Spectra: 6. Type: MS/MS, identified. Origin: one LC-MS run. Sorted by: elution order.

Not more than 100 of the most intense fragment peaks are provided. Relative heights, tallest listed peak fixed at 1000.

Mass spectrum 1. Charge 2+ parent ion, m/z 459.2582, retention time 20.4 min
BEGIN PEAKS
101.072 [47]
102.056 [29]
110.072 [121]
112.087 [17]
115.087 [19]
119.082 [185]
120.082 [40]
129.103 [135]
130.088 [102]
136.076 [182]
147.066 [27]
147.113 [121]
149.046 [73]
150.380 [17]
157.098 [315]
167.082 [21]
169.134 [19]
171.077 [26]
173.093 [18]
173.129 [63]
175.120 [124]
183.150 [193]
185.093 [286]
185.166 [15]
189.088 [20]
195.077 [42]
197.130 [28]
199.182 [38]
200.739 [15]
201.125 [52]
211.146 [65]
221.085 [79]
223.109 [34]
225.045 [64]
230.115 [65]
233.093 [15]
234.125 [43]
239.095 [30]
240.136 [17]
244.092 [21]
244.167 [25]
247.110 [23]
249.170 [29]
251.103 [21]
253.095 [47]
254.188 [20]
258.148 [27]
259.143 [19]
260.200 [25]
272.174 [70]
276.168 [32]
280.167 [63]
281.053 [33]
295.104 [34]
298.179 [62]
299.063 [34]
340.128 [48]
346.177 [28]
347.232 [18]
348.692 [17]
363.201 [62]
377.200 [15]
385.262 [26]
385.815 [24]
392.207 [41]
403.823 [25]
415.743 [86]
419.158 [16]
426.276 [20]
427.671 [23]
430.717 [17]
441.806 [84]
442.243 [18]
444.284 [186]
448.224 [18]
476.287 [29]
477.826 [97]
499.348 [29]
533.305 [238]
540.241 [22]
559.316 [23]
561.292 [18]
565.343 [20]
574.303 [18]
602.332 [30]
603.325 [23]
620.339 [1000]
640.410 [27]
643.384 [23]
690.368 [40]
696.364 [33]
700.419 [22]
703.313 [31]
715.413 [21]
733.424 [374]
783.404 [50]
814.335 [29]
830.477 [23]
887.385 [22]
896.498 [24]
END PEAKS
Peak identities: {"y1 +R": 175.120, "y2 +T": 276.168, "y3 +S": 363.201, "y4 +I": 476.287, "y5 +G": 533.305, "y6 +S": 620.339, "y7 +I": 733.424, "y8 +P": 830.477, "y8^2+": 415.743, "b2 +SP": 185.093, "b3 +I": 298.179, "y2-NH3": 259.143, "y3-NH3": 346.177, "y6-H2O": 602.332, "y7-H2O": 715.413, "b2-H2O": 167.082, "b3-H2O": 280.167, "a2": 157.098, "ST-H2O internal": 171.077, "IS-CO internal": 173.129, "PI-CO internal": 183.150, "ST internal": 189.088, "IS internal": 201.125, "PI internal": 211.146, "ISG-H2O internal": 240.136, "ISG internal": 258.148, "imm. R-NH3": 112.087}
Assignment: SPISGISTR
Assignment confidence: secure

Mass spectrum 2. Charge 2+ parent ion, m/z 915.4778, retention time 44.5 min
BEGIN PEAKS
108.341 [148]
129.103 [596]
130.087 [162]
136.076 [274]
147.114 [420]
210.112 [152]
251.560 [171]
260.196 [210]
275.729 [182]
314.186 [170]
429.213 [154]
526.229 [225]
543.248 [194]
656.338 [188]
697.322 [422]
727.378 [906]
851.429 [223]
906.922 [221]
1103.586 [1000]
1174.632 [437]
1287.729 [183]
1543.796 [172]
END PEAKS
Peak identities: {"y1 +K": 147.114, "y2 +I": 260.196, "y9": 1103.586, "y10 +A": 1174.632, "y15^2+": 851.429, "b3 +KAN": 314.186, "b5 +ND": 543.248, "b6 +L": 656.338, "b7 +A": 727.378, "y1-H2O": 129.103, "y1-NH3": 130.087, "b5-NH3": 526.229, "PQENLD internal": 697.322}
Assignment: KANNDLAPQENLDFIK
Assignment confidence: probable

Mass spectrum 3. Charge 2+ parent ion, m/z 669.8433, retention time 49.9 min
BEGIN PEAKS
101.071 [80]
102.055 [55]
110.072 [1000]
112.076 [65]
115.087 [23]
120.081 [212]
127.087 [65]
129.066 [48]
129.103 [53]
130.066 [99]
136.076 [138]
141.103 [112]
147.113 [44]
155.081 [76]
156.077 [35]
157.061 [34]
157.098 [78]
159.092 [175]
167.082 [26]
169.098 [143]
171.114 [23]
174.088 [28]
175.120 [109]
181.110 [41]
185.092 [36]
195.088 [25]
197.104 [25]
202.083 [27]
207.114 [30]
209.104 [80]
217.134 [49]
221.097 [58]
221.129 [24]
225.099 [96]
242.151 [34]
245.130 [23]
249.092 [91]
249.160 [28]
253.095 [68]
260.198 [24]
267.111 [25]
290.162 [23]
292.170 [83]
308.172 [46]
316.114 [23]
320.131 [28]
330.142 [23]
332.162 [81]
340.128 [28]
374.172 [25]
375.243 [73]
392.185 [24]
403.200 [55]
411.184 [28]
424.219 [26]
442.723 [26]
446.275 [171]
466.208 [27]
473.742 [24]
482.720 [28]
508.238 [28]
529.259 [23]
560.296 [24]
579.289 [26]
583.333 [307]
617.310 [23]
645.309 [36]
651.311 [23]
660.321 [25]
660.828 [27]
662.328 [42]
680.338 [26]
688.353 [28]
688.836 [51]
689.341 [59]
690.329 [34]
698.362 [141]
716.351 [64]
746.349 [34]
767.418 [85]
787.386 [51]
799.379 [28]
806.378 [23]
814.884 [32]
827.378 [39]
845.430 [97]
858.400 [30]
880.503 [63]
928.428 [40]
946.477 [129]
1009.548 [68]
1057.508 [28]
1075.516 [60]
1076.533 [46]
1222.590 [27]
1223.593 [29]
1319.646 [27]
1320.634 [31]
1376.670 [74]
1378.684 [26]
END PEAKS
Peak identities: {"y1 +K": 147.113, "y2 +L": 260.198, "y6": 767.418, "y7 +I": 880.503, "y8 +E": 1009.548, "b2 +NS": 202.083, "b3 +Q": 330.142, "y1-H2O": 129.103, "y9-H2O^2+": 560.296, "a2": 174.088, "imm. Q": 101.071, "imm. E": 102.055, "imm. Y": 136.076}
Assignment: NSQEIVNMYLK
Assignment confidence: probable

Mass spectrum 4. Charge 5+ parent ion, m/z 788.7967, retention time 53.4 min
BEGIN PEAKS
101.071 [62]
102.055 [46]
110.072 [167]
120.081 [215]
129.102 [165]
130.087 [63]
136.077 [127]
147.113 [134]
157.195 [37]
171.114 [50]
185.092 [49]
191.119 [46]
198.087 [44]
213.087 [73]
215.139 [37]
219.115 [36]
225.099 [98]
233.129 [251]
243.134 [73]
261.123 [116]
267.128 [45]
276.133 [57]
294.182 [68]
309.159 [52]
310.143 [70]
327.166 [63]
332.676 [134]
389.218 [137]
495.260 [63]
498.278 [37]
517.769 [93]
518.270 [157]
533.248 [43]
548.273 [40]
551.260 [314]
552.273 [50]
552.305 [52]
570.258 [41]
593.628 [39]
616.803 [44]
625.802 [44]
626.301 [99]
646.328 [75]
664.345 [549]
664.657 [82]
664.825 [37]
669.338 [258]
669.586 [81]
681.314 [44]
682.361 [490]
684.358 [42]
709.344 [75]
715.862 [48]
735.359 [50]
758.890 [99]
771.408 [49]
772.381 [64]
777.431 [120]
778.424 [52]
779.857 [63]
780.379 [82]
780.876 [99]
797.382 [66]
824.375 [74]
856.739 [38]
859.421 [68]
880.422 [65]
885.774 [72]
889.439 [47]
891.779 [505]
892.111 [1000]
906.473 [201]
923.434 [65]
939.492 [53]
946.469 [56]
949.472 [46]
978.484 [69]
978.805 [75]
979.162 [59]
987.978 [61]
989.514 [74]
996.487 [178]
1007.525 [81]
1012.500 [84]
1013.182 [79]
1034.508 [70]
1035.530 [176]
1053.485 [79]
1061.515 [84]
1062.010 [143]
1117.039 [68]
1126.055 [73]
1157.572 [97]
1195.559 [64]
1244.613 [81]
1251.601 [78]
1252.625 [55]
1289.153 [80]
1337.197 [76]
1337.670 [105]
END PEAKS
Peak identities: {"y1 +K": 147.113, "y2 +F": 294.182, "y4 +GF": 498.278, "y6 +PS": 682.361, "y7 +D": 797.382, "y10 +FNV": 1157.572, "y11 +S": 1244.613, "y19^2+": 1061.515, "y23^3+": 859.421, "y24^3+ +P": 891.779, "y26^3+ +PY": 978.484, "b2 +HS": 225.099, "b5 +PTQ": 551.260, "b5^2+": 276.133, "b6 +I": 664.345, "b6^2+": 332.676, "b7 +I": 777.431, "b7^2+": 389.218, "b8 +E": 906.473, "b9 +T": 1007.525, "y1-H2O": 129.102, "y1-NH3": 130.087, "y20-NH3^2+": 1117.039, "b5-H2O": 533.248, "b5-H2O^2+": 267.128, "b6-H2O": 646.328, "b8-NH3": 889.439, "b9-H2O": 989.514, "b9-H2O^2+": 495.260, "b11-NH3^2+": 625.802, "SP internal": 185.092, "DP internal": 213.087, "IE-CO internal": 215.139, "PY-CO internal": 233.129, "IE internal": 243.134, "PY internal": 261.123, "PTQ-H2O internal": 309.159, "PTQ internal": 327.166, "imm. Q": 101.071, "imm. E": 102.055, "imm. H": 110.072, "imm. F": 120.081, "imm. Y": 136.077, "y24^3+ M+1": 892.111, "y19^2+ M+1": 1062.010}
Assignment: HSPTQIIETPYPPTQKPNSNIQSHSFNVDPSGFFK
Assignment confidence: probable

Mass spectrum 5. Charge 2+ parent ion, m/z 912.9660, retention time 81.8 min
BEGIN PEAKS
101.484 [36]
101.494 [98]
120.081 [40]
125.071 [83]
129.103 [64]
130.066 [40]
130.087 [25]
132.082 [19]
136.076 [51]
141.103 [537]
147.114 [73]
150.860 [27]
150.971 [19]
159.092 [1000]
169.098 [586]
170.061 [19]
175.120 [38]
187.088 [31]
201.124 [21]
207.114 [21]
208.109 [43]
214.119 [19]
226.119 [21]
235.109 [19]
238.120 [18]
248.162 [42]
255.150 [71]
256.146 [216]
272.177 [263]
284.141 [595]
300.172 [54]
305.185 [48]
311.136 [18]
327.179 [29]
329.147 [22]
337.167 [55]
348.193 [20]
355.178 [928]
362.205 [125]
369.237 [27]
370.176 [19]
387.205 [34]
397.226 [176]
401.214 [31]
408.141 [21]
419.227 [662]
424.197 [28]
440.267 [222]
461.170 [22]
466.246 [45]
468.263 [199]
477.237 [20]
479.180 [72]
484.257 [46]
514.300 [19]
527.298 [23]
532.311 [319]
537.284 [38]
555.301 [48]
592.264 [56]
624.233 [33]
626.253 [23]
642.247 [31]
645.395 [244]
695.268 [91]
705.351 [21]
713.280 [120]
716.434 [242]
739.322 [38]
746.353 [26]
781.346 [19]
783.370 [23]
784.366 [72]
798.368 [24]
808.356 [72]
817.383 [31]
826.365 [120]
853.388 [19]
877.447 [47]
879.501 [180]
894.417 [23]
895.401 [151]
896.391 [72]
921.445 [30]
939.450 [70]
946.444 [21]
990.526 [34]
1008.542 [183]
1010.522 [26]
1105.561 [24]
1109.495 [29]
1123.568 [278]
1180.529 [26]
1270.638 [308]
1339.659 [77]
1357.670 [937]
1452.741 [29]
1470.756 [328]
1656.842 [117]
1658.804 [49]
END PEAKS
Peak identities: {"y1 +K": 147.114, "y2 +T": 248.162, "y3 +G": 305.185, "y4 +G": 362.205, "y5 +G": 419.227, "y6 +I": 532.311, "y7 +L": 645.395, "y8 +A": 716.434, "y9 +Y": 879.501, "y10 +E": 1008.542, "y11 +D": 1123.568, "y12 +F": 1270.638, "y13 +S": 1357.670, "y14 +I": 1470.756, "y15 +W": 1656.842, "y16^2+ +P": 877.447, "b2 +AP": 169.098, "b3 +W": 355.178, "b4 +I": 468.263, "b5 +S": 555.301, "b8 +FDE": 946.444, "b9 +Y": 1109.495, "b10 +A": 1180.529, "y1-H2O": 129.103, "y1-NH3": 130.087, "y5-H2O": 401.214, "y6-H2O": 514.300, "y10-H2O": 990.526, "y11-H2O": 1105.561, "y13-H2O": 1339.659, "y14-H2O": 1452.741, "b3-H2O": 337.167, "b5-H2O": 537.284, "a2": 141.103, "a3": 327.179, "a4": 440.267, "a5": 527.298, "IS internal": 201.124, "SF-CO internal": 207.114, "SF internal": 235.109, "PW-CO internal": 256.146, "WI-CO internal": 272.177, "PW internal": 284.141, "WI internal": 300.172, "ISF internal": 348.193, "WIS internal": 387.205, "PWI internal": 397.226, "DEY internal": 408.141, "EYAL internal": 477.237, "SFDE internal": 479.180, "PWIS internal": 484.257, "PWISFD internal": 746.353, "imm. F": 120.081, "imm. Y": 136.076, "imm. W": 159.092}
Assignment: APWISFDEYALIGGGTK
Assignment confidence: secure

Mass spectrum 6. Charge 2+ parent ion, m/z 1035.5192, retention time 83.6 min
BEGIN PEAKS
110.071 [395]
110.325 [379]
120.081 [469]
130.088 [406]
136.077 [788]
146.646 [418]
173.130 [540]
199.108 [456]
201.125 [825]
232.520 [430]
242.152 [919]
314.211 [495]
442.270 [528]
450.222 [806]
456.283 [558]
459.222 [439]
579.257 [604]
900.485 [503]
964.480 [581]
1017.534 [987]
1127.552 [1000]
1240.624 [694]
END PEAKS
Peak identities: {"y8": 964.480, "y9 +Y": 1127.552, "y10 +L": 1240.624, "b2 +SL": 201.125, "b3 +L": 314.211, "b4 +Q": 442.270, "y1-NH3": 130.088, "y8-CH4SO": 900.485, "a2": 173.130, "LQ internal": 242.152, "imm. Y": 136.077}
Assignment: SLLQMQELYETAM[Oxidation]QLQK
Assignment confidence: probable

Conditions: Source organism: Saccharomyces cerevisiae. Recorded for this sample: material: mitochondria; genotype: wild type; method: Orbitrap Exploris 480, DDA positive mode. Protein digestion was performed with trypsin. The fragmentation method was HCD.